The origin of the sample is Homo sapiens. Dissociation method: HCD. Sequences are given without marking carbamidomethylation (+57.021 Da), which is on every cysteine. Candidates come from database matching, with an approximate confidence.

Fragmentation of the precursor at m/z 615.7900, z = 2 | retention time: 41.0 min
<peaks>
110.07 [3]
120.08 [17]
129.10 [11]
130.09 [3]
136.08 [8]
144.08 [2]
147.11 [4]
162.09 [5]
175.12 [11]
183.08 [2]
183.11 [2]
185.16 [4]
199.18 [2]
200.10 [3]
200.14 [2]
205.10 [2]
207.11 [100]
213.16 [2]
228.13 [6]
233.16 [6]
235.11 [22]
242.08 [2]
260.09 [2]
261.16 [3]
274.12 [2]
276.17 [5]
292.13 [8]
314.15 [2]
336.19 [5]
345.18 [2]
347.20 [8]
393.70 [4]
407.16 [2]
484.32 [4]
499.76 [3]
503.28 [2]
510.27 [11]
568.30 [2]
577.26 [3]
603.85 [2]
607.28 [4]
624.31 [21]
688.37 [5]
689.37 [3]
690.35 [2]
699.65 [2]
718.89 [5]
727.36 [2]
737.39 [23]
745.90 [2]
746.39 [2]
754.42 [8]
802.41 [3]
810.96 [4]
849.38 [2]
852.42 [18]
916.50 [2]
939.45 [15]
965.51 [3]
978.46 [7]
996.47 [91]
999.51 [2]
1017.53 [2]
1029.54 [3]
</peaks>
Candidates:
1. SFGSDLNYATR: 0.99
Elemental formula: C53H79N15O19
Share of listed intensity explained: 74%
Precursor neutral mass: 1229.565 Da
Ion assignments: [(207.11, "a2"), (996.47, "y9"), (737.39, "y6"), (235.11, "b2"), (624.31, "y5"), (852.42, "y7"), (120.08, "imm. F"), (939.45, "y8"), (175.12, "y1"), (510.27, "y4"), (347.20, "y3"), (136.08, "imm. Y"), (292.13, "b3"), (978.46, "y9-H2O"), (228.13, "LN internal"), (276.17, "y2"), (200.14, "LN-CO internal"), (242.08, "GSD-H2O internal"), (407.16, "FGSD internal"), (205.10, "FG internal"), (274.12, "b3-H2O"), (260.09, "GSD internal")]